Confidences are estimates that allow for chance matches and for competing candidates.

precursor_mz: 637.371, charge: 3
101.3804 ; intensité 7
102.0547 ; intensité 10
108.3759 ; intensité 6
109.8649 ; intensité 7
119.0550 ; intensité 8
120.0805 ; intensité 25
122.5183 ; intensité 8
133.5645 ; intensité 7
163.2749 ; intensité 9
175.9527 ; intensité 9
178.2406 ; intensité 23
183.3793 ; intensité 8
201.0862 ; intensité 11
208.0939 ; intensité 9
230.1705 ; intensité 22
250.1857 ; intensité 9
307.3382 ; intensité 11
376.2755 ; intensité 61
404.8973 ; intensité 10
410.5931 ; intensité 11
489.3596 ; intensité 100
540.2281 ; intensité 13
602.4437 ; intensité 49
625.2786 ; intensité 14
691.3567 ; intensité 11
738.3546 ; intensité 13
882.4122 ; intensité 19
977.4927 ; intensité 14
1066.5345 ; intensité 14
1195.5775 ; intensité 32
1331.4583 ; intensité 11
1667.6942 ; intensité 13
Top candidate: DGALHMIGSLAEILLK[TMT6plex]
Chance of being right: 0.99
Other contenders: none
PTMs: a TMT 6/10/11-plex tag on K16 | Formula: C83[13C]4H149N20[15N]O24S | Theoretical neutral mass: 1909.0910 Da | Backbone bonds with an ion: 8 of 15 | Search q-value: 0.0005 | From protein: Importin N-terminal domain-containing protein (IPO7, A0ABI7Y290) | Residues: 430-445 | Organism: Felis catus | Measured neutral mass: 1909.091 Da
Peaks accounted for:
102.0547 Imm-E
201.0862 internal AE
230.1705 intact tag
376.2755 y1
489.3596 y2
602.4437 y3
625.2786 b6
738.3546 b7
882.4122 b9
977.4927 b10-H2O
1066.5345 b11
1195.5775 b12

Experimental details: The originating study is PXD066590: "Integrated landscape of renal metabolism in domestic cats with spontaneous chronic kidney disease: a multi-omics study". The sample was obtained from Felis catus. Proteins were proteolysed with trypsin. The spectra were recorded on Orbitrap Fusion Lumos.